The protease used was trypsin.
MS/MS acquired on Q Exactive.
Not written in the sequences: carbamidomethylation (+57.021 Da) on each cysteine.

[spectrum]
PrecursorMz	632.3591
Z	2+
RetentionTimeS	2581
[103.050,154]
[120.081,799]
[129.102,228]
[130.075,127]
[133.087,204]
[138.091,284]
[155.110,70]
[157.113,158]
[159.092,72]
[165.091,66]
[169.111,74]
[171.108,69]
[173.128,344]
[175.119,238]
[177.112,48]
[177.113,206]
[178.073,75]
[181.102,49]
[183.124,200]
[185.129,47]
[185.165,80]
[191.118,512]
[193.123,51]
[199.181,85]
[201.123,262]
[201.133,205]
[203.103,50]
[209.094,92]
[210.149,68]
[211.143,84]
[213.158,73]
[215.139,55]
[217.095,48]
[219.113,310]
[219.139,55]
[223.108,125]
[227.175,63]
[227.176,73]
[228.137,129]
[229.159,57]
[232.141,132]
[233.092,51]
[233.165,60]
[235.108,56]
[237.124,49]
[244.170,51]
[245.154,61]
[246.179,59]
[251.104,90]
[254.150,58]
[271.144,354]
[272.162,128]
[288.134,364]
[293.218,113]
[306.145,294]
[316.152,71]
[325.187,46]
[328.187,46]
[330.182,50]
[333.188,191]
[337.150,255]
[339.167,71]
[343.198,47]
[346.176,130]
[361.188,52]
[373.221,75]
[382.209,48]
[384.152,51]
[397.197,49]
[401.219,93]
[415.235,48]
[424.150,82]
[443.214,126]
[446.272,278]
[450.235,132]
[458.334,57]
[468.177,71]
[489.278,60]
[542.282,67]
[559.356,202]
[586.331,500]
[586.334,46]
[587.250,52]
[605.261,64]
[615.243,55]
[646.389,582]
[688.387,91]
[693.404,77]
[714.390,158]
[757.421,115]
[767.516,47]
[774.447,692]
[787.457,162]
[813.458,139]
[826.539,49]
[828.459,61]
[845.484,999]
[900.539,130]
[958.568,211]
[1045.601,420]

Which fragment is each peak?
* 175.119 = y1
* 232.141 = y2
* 333.188 = y3
* 446.272 = y4
* 559.356 = y5
* 646.389 = y6
* 774.447 = y7
* 845.484 = y8
* 958.568 = y9
* 1045.601 = y10
* 219.113 = b2
* 306.145 = b3
* 757.421 = y7-NH3
* 828.459 = y8-NH3
* 288.134 = b3-H2O
* 401.219 = b4-H2O
* 191.118 = a2
* 173.128 = internal-SL-CO
* 185.129 = internal-LA
* 199.181 = internal-IL-CO
* 201.123 = internal-SL
* 215.139 = internal-LT
* 217.095 = internal-FS-H2O
* 227.176 = internal-IL
* 235.108 = internal-FS
* 254.150 = internal-SLA-H2O
* 272.162 = internal-SLA
* 120.081 = imm F

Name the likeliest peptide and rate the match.
AFSLAQSILTGR (confidence 0.99)

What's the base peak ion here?
The ion y8 gives the peak at m/z 845.484; it corresponds to the last 8 residues (AQSILTGR), charge 1+.

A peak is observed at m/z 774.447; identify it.
The ion observed at m/z 774.447 is y7. It represents the last 7 residues (QSILTGR), charge 1+.

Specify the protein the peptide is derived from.
Large ribosomal subunit protein bL32c (rpl32, Q6YXQ4, Physcomitrium patens), residues 31 to 42.